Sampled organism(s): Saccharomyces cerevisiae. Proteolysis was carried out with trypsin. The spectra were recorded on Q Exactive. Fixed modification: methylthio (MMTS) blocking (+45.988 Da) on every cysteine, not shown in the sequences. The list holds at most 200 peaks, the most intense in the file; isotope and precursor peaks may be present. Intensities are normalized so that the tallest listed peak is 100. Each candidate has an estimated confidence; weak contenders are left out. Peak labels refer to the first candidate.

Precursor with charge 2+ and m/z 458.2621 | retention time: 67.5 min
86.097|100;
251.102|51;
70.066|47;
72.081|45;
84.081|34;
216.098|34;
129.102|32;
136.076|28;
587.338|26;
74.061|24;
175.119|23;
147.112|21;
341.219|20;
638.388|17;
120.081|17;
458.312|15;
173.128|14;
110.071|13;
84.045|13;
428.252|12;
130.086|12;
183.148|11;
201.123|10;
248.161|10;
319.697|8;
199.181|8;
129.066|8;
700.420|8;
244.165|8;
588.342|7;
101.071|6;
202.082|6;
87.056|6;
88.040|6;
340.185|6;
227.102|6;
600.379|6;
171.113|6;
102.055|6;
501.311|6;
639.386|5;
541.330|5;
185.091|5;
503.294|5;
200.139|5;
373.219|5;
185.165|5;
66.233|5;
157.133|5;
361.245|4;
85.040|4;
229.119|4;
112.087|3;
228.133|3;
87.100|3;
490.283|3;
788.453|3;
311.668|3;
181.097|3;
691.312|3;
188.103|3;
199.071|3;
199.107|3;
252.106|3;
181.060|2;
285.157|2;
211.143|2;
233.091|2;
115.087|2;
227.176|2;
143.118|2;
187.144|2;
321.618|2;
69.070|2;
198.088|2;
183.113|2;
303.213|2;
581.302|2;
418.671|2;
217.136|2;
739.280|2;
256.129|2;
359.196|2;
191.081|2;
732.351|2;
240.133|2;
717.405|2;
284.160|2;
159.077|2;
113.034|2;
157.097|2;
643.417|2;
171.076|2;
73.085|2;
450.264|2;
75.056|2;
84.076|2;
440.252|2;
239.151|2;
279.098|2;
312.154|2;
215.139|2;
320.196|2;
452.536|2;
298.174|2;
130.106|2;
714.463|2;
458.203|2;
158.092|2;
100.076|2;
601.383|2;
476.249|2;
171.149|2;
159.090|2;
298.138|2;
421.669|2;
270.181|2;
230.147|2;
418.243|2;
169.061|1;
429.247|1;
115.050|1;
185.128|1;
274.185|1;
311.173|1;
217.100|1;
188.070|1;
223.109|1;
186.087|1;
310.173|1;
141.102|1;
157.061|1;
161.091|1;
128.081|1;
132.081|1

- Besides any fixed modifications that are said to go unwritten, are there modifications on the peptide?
  No reportable modification.

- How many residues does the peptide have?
  8 amino acid residues.

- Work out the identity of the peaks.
  70.066 -> imm P, 74.061 -> a1, 84.045 -> imm E-H2O, 84.081 -> imm K-NH3, 86.097 -> imm L/I, 87.056 -> imm N, 87.100 -> imm L/I isotope, 102.055 -> imm E, 129.102 -> y1-H2O, 130.086 -> y1-NH3, 130.106 -> y1-H2O isotope, 147.112 -> y1, 188.103 -> a2, 198.088 -> b2-H2O, 199.071 -> b2-NH3, 216.098 -> b2, 217.100 -> b2 isotope, 230.147 -> y2-H2O, 248.161 -> y2, 311.173 -> b3-H2O, 312.154 -> b3-NH3, 340.185 -> internal-LPE, 361.245 -> y3, 490.283 -> y4, 587.338 -> y5, 588.342 -> y5 isotope, 700.420 -> y6

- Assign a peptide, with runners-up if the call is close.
  1) TNLPELTK | 0.99

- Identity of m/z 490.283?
  The m/z 490.283 peak is y4, meaning the last 4 residues (ELTK), charge 1+.

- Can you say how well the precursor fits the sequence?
  Compared with the calculated m/z (458.2609), the error amounts to +2.6 ppm.

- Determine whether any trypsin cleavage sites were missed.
  None present.